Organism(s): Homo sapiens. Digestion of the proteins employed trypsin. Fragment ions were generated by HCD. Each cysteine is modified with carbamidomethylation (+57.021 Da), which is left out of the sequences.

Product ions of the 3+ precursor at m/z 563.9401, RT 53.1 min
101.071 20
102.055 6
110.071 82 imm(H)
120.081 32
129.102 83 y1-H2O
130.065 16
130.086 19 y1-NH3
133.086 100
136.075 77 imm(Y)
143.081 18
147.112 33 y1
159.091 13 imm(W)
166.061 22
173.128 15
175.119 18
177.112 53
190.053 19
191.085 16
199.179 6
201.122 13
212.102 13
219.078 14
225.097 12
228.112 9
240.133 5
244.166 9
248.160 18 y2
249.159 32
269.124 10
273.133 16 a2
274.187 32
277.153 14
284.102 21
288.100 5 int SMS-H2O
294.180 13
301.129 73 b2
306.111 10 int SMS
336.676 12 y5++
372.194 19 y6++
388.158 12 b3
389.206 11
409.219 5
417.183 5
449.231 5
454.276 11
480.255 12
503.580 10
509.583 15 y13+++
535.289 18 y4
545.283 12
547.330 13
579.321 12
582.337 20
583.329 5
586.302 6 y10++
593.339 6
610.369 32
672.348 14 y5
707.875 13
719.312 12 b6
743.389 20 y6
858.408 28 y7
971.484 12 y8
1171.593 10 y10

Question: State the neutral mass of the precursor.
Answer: Applying (m/z − 1.00728) × 3 yields 1688.798 Da.

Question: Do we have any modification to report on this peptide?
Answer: Nope.

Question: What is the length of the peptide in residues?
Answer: The peptide has 14 residues.

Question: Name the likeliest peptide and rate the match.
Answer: YHSMSLLDAHTWTK
Match confidence: 0.90